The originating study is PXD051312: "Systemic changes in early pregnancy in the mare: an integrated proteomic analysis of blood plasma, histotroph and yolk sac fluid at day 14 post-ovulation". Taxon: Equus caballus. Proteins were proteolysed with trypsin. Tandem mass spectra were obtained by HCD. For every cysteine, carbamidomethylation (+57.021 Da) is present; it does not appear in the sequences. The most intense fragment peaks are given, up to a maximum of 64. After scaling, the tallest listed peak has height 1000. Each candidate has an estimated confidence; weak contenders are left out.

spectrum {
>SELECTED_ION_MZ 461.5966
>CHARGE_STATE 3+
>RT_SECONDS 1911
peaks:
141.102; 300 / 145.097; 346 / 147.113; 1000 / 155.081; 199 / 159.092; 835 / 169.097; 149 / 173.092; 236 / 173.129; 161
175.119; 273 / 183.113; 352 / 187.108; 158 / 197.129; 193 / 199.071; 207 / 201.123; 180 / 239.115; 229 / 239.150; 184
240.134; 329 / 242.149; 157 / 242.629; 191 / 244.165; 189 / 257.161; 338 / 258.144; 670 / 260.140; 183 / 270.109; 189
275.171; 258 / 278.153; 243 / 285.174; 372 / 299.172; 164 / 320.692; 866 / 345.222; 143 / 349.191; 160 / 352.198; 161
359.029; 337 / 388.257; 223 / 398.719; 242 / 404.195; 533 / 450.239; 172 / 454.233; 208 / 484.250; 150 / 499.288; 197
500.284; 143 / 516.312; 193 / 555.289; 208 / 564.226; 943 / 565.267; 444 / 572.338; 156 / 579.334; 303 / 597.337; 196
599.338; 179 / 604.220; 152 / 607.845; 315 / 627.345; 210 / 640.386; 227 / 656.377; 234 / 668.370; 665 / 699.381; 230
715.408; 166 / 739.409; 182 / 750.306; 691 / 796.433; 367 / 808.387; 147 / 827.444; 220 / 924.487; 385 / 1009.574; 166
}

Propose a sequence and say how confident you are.
APTRELAQQIQK
Chance of being right: 99%

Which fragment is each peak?
141.102 (a(2)); 147.113 (y(1)); 169.097 (b(2)); 242.149 (a(3)); 257.161 (y(2)-H2O); 258.144 (y(2)-NH3); 275.171 (y(2)); 388.257 (y(3)); 484.250 (internal PTRE); 499.288 (y(4)-NH3); 500.284 (internal TREL); 516.312 (y(4)); 555.289 (b(5)); 597.337 (internal PTREL); 599.338 (y(10)-NH3++); 607.845 (y(10)++); 627.345 (y(5)-NH3); 656.377 (y(11)++); 668.370 (b(6)); 715.408 (y(6)); 739.409 (b(7))

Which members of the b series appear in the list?
b2, b5, b6 and b7.

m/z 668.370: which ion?
The signal at m/z 668.370 corresponds to b(6), namely the first 6 residues (APTREL), charge 1+.